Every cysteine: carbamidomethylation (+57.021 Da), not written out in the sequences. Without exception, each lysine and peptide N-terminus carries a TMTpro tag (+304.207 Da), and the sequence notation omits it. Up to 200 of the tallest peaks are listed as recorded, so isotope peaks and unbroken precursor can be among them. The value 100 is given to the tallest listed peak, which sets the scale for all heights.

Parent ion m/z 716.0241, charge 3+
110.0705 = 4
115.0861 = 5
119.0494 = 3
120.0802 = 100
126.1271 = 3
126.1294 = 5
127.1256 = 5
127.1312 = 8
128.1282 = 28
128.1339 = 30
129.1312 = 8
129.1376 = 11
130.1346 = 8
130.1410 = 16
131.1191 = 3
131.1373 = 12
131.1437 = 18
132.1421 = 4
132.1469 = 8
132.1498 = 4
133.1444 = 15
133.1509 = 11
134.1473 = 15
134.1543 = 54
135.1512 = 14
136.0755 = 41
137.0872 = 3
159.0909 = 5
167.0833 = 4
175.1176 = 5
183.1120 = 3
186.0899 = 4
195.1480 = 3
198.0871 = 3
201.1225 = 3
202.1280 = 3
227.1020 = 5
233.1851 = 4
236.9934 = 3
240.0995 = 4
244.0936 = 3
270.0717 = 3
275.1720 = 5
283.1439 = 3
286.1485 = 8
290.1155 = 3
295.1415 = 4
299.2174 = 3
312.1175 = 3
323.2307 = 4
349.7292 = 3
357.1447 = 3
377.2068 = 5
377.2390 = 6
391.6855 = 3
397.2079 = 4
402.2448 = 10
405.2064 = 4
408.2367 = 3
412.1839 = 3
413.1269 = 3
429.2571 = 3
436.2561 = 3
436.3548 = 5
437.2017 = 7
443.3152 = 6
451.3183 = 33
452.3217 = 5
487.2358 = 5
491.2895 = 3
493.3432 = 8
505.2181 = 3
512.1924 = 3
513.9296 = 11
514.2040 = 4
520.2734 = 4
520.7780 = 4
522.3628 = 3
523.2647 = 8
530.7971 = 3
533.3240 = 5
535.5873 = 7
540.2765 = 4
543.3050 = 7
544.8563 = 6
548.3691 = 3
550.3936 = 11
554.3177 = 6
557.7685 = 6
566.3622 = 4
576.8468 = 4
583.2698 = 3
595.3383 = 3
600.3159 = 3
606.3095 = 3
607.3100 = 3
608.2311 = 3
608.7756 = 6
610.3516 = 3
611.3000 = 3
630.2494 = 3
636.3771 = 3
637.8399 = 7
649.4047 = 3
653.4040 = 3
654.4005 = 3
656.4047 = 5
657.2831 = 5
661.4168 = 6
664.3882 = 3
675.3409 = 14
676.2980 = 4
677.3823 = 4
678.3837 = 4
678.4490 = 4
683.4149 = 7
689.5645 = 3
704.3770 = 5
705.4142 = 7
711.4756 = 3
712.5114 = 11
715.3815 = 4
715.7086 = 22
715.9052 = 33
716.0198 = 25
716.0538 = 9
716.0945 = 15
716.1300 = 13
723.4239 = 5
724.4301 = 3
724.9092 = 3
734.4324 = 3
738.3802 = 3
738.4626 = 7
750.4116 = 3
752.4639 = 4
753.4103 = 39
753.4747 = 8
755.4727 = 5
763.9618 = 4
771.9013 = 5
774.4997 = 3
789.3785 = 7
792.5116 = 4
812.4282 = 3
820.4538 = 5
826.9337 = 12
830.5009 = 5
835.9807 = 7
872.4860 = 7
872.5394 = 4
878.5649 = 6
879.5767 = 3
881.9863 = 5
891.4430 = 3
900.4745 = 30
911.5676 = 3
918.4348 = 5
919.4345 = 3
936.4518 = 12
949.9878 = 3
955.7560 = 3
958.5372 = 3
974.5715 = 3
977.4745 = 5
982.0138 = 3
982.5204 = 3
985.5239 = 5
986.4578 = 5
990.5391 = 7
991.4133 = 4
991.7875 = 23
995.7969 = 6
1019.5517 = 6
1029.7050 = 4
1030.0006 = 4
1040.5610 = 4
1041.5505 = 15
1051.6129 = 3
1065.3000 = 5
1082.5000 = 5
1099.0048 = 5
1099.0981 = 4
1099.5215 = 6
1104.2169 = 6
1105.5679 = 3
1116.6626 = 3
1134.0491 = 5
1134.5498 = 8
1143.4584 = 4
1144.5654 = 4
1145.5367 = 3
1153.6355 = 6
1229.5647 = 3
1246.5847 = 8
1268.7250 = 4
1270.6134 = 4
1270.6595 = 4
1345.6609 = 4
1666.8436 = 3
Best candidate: LDYGFFYFNGSEVQR
Confidence in the match: 0.99
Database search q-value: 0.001; Protein: Synaptojanin-1 (SYNJ1, O43426); Residues: 359-373
Identified fragments:
- 175.1176: y1
- 402.2448: y3
- 675.3409: y6
- 789.3785: y7
- 936.4518: y8
- 1099.5215: y9
- 1246.5847: y10
- 533.3240: b2
- 753.4103: b4
- 900.4745: b5
- 286.1485: y2-NH3
- 600.3159: y5-H2O
- 918.4348: y8-H2O
- 1082.5000: y9-NH3
- 1229.5647: y10-NH3
- 872.4860: a5
- 716.0198: prec 3+
- 120.0802: Imm-F
- 136.0755: Imm-Y
- 126.1271: tag reporter
- 126.1294: tag reporter
- 127.1256: tag reporter
- 127.1312: tag reporter
- 128.1282: tag reporter
- 128.1339: tag reporter
- 129.1312: tag reporter
- 129.1376: tag reporter
- 130.1346: tag reporter
- 130.1410: tag reporter
- 131.1373: tag reporter
- 131.1437: tag reporter
- 132.1421: tag reporter
- 132.1469: tag reporter
- 132.1498: tag reporter
- 133.1444: tag reporter
- 133.1509: tag reporter
- 134.1473: tag reporter
- 134.1543: tag reporter
- 135.1512: tag reporter
- 919.4345: y8-H2O isotope

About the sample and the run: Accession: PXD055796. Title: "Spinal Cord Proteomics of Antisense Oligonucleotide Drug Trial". Species sampled: Homo sapiens. Protein digestion was performed with trypsin. Fragmentation was carried out by HCD, with Orbitrap Astral as the instrument.